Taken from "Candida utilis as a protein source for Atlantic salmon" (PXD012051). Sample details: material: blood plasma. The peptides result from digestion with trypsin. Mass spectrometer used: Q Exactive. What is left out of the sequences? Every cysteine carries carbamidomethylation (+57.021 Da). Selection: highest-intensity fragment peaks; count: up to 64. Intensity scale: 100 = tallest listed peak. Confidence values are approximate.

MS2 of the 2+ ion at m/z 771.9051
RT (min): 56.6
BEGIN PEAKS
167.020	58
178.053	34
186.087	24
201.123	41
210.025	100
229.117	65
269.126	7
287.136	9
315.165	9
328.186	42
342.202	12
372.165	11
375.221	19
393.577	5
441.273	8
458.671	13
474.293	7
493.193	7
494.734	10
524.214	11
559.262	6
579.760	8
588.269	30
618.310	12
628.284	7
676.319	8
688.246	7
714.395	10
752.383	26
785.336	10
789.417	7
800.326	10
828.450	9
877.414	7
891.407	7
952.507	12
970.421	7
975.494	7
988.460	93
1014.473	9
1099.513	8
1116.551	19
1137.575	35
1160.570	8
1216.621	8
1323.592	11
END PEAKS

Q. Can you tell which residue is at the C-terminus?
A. Lysine, symbol K.

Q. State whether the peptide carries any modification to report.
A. No modification to report.

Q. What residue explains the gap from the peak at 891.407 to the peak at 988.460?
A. gap=97.053; residue=proline (P); residue mass=97.053

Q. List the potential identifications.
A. DLVVKPGTDEGVEGK
Reliability: 0.99
Other contenders: -

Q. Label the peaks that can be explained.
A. 618.310 y6 | 891.407 y9 | 988.460 y10 | 494.734 y10^2+ | 1116.551 y11 | 714.395 y14^2+ | 229.117 b2 | 328.186 b3 | 315.165 y3-H2O | 1099.513 y11-NH3 | 201.123 a2

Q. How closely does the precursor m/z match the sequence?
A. The calculated value is m/z 771.9041, and the resulting error is +1.3 ppm.

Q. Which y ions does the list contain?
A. y6, y9, y10, y11 and y14.